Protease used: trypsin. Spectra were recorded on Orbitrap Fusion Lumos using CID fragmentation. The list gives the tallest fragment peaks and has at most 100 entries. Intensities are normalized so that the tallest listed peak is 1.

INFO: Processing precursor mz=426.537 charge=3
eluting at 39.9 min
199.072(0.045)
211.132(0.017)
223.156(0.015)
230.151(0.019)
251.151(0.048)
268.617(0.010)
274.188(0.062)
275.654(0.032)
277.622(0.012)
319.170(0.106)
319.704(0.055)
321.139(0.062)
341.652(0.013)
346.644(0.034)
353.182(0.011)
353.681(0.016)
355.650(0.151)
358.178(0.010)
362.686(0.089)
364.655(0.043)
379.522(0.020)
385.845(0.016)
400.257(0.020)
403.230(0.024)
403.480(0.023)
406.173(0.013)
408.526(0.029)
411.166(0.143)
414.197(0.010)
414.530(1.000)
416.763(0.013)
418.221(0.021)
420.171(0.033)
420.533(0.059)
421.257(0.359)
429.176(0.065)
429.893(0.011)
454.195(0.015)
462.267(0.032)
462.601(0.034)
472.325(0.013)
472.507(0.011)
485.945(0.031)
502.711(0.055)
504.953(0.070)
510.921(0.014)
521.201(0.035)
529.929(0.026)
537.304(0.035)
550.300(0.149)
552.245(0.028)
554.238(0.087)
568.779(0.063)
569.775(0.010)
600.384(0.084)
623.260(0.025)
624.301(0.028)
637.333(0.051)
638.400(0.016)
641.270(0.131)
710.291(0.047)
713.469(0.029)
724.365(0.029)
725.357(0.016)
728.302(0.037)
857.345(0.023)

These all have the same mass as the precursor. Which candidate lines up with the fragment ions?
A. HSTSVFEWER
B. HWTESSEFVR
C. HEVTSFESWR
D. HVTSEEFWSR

Answer: B
Counting the matched b and y ions gives 1 for A, 19 for B, 1 for C and 1 for D.

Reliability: 99%
What each peak is: [(211.132, "y3++"), (268.617, "b4-H2O++"), (274.188, "y2"), (275.654, "y4++"), (277.622, "b4++"), (319.170, "y5++"), (321.139, "b5++"), (353.681, "y6-H2O++"), (355.650, "b6-H2O++"), (362.686, "y6++"), (364.655, "b6++"), (420.171, "b7-H2O++"), (420.533, "prec-H2O+++"), (421.257, "y3"), (429.176, "b7++"), (502.711, "b8++"), (550.300, "y4"), (552.245, "b9++"), (554.238, "b4"), (623.260, "b5-H2O"), (637.333, "y5"), (641.270, "b5"), (710.291, "b6-H2O"), (724.365, "y6"), (728.302, "b6"), (857.345, "b7")]